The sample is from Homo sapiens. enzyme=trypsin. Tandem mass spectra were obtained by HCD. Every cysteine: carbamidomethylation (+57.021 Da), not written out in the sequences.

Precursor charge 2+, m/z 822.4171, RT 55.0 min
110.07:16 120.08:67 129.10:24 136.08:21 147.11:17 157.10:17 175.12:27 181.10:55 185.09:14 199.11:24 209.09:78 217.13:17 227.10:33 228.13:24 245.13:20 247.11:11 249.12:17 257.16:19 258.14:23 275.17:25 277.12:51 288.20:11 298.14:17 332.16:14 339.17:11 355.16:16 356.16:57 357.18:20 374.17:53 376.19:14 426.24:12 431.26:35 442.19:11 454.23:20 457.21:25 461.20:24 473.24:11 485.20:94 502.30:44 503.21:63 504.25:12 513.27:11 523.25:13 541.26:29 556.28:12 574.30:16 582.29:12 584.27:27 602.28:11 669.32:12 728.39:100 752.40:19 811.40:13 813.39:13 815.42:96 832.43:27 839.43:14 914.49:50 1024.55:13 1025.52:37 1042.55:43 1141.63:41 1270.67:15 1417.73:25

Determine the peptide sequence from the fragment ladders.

With a charge of 2+, the precursor at m/z 822.4171 amounts to 1642.820 Da as a neutral molecule.

y-ion series, C-terminus onward, starting at 19.018 (water plus a proton):
y1 147.11: +128.09 = K
y2 275.17: +128.06 = Q
y ion 431.26: +156.09 = perhaps R, or G + V (order unknown)
y ion 502.30: +71.04 = A
y ion 728.39: +226.09 = perhaps E + P (order unknown)
y ion 815.42: +87.03 = S
y ion 914.49: +99.07 = V
y ion 1042.55: +128.06 = Q
y ion 1141.63: +99.08 = V
y ion 1270.67: +129.04 = E
y ion 1417.73: +147.06 = F
What remains between the final y ion and the whole peptide (MH+)? 226.10 = perhaps E + P (order unknown)

Reading the b ions from the N-terminus, with a proton (1.007) as the start:
b2 227.10: +226.09 = perhaps E + P (order unknown)
b3 374.17: +147.07 = F
b4 503.21: +129.04 = E
b5 602.28: +99.07 = V

Combined: {226.09}FEVQVS{226.09}A{156.09}QK. These steps give only the mass of each gap.

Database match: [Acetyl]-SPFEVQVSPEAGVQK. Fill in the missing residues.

- [Acetyl]-SP: calculated 226.095, observed 226.09
- PE: calculated 226.095, observed 226.09
- GV: calculated 156.090, observed 156.09
Its calculated mass is 1642.820 Da, and the precursor gives 1642.820.

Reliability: secure
Ions assigned: y(1) +K 147.11, y(2) +Q 275.17, y(4) +GV 431.26, y(5) +A 502.30, y(7) +PE 728.39, y(8) +S 815.42, y(9) +V 914.49, y(10) +Q 1042.55, y(11) +V 1141.63, y(12) +E 1270.67, y(13) +F 1417.73, b(2) +[Acetyl]-SP 227.10, b(3) +F 374.17, b(4) +E 503.21, b(5) +V 602.28, y(1)-H2O 129.10, y(2)-H2O 257.16, y(2)-NH3 258.14, y(10)-H2O 1024.55, y(10)-NH3 1025.52, y(10)-NH3++ 513.27, b(2)-H2O 209.09, b(3)-H2O 356.16, b(4)-H2O 485.20, b(5)-H2O 584.27, b(7)-H2O 811.40, a(2) 199.11, internal GV 157.10, internal SP 185.09, internal PF-CO 217.13, internal VQ 228.13, internal PF 245.13, internal FE-CO 249.12, internal FE 277.12, internal PEA 298.14, internal EVQ-H2O 339.17, internal PEAG 355.16, internal EVQ 357.18, internal FEV 376.19, internal PEAGV 454.23, internal PFEV 473.24, internal FEVQ 504.25, internal PEAGVQ 582.29, F immonium 120.08